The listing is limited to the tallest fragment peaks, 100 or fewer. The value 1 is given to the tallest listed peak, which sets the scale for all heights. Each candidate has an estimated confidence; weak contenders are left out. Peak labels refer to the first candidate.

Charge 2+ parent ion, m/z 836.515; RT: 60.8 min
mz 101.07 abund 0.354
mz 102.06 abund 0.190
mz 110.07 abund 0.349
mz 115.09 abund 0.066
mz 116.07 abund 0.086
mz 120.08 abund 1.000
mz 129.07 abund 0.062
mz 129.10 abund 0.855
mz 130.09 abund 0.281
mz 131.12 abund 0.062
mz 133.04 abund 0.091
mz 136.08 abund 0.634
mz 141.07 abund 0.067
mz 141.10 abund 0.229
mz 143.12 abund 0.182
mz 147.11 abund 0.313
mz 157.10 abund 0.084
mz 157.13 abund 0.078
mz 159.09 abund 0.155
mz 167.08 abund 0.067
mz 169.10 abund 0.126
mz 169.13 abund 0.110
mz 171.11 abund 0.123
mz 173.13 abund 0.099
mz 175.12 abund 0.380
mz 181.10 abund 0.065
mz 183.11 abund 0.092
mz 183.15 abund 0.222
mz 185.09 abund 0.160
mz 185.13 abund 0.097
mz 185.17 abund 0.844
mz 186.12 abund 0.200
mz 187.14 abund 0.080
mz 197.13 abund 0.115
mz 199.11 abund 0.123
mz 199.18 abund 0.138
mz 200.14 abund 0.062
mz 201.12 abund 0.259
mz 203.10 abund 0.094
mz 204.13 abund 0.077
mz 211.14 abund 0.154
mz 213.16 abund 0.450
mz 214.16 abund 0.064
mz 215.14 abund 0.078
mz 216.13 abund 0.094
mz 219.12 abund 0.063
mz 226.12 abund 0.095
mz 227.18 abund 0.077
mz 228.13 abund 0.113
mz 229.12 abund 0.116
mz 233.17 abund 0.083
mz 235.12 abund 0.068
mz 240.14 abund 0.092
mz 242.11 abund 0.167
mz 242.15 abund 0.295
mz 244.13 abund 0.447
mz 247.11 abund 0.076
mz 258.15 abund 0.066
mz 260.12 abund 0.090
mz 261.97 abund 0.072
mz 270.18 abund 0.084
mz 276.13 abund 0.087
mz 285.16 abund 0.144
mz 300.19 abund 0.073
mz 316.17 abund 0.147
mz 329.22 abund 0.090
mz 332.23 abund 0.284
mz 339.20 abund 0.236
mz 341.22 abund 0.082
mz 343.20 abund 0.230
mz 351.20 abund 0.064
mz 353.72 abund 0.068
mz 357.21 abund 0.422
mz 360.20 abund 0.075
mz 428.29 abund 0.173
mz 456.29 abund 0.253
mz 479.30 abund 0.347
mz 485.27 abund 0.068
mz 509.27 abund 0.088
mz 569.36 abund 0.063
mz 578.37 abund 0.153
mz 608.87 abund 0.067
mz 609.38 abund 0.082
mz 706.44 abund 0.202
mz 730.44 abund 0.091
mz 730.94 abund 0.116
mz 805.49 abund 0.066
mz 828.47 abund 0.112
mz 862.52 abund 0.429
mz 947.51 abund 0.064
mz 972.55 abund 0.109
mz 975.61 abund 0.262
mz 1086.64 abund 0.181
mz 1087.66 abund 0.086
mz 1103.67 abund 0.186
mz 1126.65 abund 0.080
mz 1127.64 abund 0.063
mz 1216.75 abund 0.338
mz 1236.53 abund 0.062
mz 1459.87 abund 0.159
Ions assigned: 101.07 = Imm-Q; 120.08 = Imm-F; 129.10 = y1-H2O; 130.09 = y1-NH3; 147.11 = y1; 185.17 = a2; 213.16 = b2; 226.12 = internal SGV-H2O; 240.14 = internal ISG-H2O; 244.13 = internal SGV; 258.15 = internal ISG; 270.18 = internal GVL; 285.16 = internal LGN; 300.19 = b3; 329.22 = a4; 332.23 = y2; 339.20 = b4-H2O; 341.22 = internal VLQ; 357.21 = b4; 428.29 = a5; 456.29 = b5; 479.30 = y3; 569.36 = b6; 578.37 = y4; 608.87 = y10^2; 730.44 = y13^2; 805.49 = y6; 862.52 = y7; 975.61 = y8; 1086.64 = y9-NH3; 1103.67 = y9; 1216.75 = y10; 1459.87 = y13
Best match: VISGVLQLGNIVFK(cam)K [0.75]
Precursor neutral mass: 1671.015 Da

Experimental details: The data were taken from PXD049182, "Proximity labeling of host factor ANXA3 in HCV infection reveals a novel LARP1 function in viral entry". Sample details: organism: Homo sapiens; hepatitis C virus; strain: Huh7.5; material: cell lysate streptavidin pull-down; extract: biotinylated proteins, streptavidin enrichment, in-gel trypsin digest. The digest was prepared with trypsin. Peptides were fragmented with HCD and the spectra were recorded on Q Exactive.